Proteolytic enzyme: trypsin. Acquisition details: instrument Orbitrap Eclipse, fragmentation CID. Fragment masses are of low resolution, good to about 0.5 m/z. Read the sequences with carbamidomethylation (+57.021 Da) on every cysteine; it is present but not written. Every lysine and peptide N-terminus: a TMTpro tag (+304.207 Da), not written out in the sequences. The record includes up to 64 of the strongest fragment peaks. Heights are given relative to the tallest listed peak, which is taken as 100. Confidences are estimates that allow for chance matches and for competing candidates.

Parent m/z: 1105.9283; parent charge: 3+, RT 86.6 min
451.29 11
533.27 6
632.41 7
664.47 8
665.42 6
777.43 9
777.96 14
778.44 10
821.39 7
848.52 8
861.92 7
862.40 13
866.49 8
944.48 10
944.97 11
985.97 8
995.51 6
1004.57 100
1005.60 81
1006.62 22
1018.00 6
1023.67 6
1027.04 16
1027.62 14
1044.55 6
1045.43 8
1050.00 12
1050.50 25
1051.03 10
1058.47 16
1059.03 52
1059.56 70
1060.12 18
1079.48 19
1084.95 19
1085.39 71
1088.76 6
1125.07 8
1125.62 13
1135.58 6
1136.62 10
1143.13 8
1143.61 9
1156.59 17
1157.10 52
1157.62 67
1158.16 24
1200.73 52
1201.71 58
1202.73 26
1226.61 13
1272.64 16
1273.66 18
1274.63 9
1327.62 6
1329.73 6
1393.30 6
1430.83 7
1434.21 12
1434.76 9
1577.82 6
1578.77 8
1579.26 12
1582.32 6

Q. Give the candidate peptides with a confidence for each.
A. VEVSFPGDHPLASVM(+15.99)TQPVPGWNVK, confident, 99%

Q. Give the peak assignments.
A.
451.29: y1
533.27: b2
632.41: b3
664.47: y3
777.43: b12^2
821.39: b13^2
848.52: b5-18
866.49: b5
944.48: b15^2
1004.57: y6
1005.60: y6 M+1
1050.00: b17-17^2 or b17-18^2
1059.03: b17^2
1135.58: b8
1157.10: b19^2
1200.73: y8
1272.64: b9

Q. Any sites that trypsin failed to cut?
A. Missed cleavages: none.